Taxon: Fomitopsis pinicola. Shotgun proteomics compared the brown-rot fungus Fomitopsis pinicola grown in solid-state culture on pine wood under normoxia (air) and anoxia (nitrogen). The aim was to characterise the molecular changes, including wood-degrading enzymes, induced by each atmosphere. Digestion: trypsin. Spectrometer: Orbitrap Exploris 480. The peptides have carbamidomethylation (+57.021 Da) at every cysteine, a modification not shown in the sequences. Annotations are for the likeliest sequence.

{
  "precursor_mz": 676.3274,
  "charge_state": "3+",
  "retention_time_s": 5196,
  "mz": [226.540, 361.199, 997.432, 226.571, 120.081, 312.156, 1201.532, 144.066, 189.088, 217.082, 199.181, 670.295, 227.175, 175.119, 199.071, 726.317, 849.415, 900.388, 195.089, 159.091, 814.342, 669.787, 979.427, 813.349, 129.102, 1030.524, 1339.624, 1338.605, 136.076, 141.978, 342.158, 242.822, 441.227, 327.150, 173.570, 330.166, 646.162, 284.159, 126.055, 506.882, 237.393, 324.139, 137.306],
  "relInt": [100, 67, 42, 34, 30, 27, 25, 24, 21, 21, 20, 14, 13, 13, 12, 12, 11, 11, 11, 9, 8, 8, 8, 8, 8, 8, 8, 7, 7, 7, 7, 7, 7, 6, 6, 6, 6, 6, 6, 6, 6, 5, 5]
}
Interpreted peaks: 175.12 -> y1+, 361.20 -> y2+, 726.32 -> y5+, 813.35 -> y6+, 900.39 -> y7+, 997.43 -> y8+, 1201.53 -> y10+, 1338.61 -> y11+, 669.79 -> y11++, 849.42 -> y14++, 217.08 -> b2+, 330.17 -> b3+, 1030.52 -> b9+, 979.43 -> y8-H2O+, 199.07 -> b2-H2O+, 312.16 -> b3-H2O+, 189.09 -> a2+, 195.09 -> HG internal, 199.18 -> LL-CO internal, 227.18 -> LL internal, 342.16 -> HGF internal, 441.23 -> FVHG internal, 120.08 -> imm F, 136.08 -> imm Y, 159.09 -> imm W
Match: DTLLFVHGFPSSSYDWR
Match confidence: very high, 99%
Other contenders: none close
Chemical formula: C95H131N23O27 | Precursor mass error: +0.9 ppm | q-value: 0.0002 | From protein: AB hydrolase-1 domain-containing protein (FOMPIDRAFT_1131812, S8F1X6) | Protein positions: 30-46 | Neutral mass: 2025.960 Da | Order taken from the database: D1-T2, L4-V6, G8-F9, S13-D15